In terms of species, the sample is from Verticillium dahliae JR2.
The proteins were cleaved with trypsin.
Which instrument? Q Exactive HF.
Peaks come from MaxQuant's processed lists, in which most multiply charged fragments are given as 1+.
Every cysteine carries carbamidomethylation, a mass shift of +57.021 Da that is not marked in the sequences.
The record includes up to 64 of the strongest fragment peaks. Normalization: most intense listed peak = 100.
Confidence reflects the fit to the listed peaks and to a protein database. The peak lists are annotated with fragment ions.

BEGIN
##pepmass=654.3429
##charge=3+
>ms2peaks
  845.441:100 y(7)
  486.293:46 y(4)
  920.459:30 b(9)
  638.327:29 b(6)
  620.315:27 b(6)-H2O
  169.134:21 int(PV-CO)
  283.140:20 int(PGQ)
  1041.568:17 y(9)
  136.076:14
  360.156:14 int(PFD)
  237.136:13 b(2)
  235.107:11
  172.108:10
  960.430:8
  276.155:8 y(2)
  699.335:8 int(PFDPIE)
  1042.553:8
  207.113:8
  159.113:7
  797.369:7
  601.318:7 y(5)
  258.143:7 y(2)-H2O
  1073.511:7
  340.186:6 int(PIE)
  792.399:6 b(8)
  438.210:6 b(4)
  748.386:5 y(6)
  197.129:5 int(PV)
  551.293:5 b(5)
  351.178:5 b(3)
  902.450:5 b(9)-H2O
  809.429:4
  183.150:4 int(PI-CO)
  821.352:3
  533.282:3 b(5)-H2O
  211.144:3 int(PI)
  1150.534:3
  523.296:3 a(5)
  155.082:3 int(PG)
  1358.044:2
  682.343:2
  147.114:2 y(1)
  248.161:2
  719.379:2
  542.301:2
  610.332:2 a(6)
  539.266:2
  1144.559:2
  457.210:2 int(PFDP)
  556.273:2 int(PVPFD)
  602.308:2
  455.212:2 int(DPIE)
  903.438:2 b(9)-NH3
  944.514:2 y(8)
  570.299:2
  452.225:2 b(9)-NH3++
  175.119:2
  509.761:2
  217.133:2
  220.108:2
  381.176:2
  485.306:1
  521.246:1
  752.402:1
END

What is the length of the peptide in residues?
Residue count: 18.

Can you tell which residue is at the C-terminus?
K = lysine.

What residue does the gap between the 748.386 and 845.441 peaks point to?
Peak-to-peak difference 97.055; matches proline (P), residue mass 97.053.

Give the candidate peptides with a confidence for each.
VHNSLSPGQPVPFDPIEK
Certainty: 0.99